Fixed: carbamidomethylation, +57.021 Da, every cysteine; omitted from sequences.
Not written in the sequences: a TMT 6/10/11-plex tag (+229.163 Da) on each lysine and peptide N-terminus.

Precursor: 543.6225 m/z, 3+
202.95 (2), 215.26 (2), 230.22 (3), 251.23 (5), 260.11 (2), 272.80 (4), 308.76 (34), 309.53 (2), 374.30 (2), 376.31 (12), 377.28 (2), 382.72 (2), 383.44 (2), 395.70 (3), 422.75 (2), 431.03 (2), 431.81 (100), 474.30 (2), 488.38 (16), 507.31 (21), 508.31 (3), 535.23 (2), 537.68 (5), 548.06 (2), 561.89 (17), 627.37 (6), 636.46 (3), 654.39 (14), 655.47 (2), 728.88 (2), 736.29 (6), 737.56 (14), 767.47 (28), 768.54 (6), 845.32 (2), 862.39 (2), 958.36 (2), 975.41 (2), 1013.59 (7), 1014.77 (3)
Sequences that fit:
1. RDDMDLFMK (prob. 99%)
Modifications: only the fixed ones | Chemical formula: C65[13C]8H119N15[15N]2O20S2 | Calculated monoisotopic mass: 1627.8468 Da | Error: -0.7 ppm | Explained intensity: 84% | Cleavages seen: 7 of 8 | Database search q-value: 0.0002 | Source protein: DnaJ subfamily A member 2 (PAPYR_431, A0ABQ8UVP4) | Location: 271-279 | Organism: Paratrimastix pyriformis | Observed mass: 1627.846 Da | Residues the ladder does not order: R1-D2
Fragment matches:
251.23 → b(2) 2+
308.76 → b(3) 2+
374.30 → b(4) 2+
376.31 → y(1)
377.28 → y(1) 13C
431.81 → b(5) 2+
488.38 → b(6) 2+
507.31 → y(2)
508.31 → y(2) 13C
537.68 → prec-H2O 3+
561.89 → b(7) 2+
627.37 → b(8) 2+
636.46 → y(3)-H2O
654.39 → y(3)
655.47 → y(3) 13C
767.47 → y(4)
768.54 → y(4) 13C
862.39 → b(5)
975.41 → b(6)
1013.59 → y(6)
1014.77 → y(6) 13C

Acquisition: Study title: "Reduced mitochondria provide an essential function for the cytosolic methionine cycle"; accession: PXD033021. The sample was sourced from Paratrimastix pyriformis. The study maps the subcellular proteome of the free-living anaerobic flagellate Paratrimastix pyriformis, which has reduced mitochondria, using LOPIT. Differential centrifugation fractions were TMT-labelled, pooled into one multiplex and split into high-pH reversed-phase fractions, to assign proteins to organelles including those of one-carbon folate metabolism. Enzymatic digestion was performed using trypsin. Fragmentation was carried out by CID, with Orbitrap Fusion as the instrument. Expect fragment mass errors of up to 0.5 m/z.